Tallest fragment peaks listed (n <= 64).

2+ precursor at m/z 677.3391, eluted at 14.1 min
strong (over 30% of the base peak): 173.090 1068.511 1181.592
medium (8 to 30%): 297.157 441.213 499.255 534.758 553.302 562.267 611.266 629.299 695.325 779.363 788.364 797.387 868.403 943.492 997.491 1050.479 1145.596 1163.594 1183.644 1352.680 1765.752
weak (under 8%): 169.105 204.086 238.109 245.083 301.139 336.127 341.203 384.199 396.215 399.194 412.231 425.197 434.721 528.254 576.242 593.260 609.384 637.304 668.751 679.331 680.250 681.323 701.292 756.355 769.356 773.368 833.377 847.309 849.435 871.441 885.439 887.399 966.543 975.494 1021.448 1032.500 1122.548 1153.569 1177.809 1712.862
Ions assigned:
- y2 +PG, 173.09
- b2 +PA, 169.11
- b3 +Q, 297.16
- b4 +S, 384.20
- b5 +G, 441.21
- b6 +S, 528.25
- b7 +T, 629.30
- b9 +PA, 797.39
- b10 +A, 868.40
- b11 +E, 997.49
- b12 +A, 1068.51
- b13 +L, 1181.59
- b7-H2O, 611.27
- b9-H2O, 779.36
- b12-H2O, 1050.48
- b13-H2O, 1163.59
- internal PAAEAL, 553.30
Call: PAQSGSTPAAEALPG
Match confidence: very strong
Could also be: none
Modifications: none; Molecular formula: C57H92N16O22; Monoisotopic mass: 1352.6572 Da; Matched intensity: 56%; Bond coverage: 11 of 14; From protein: Integral membrane protein DGCR2/IDD (DGCR2, P98153); Residues: 523-537; Taxon: Homo sapiens; Measured neutral mass: 1352.664 Da; Order not shown by the fragments: P1-A2, P8-A9, P14-G15

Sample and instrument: Sample source (organism): Homo sapiens. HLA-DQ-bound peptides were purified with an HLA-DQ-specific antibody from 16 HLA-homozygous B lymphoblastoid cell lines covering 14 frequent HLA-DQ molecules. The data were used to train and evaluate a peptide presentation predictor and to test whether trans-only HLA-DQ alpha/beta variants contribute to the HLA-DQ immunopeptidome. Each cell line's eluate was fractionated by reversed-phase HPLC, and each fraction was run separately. Digestion protocol: none (no protease). Acquisition was done on TripleTOF 5600.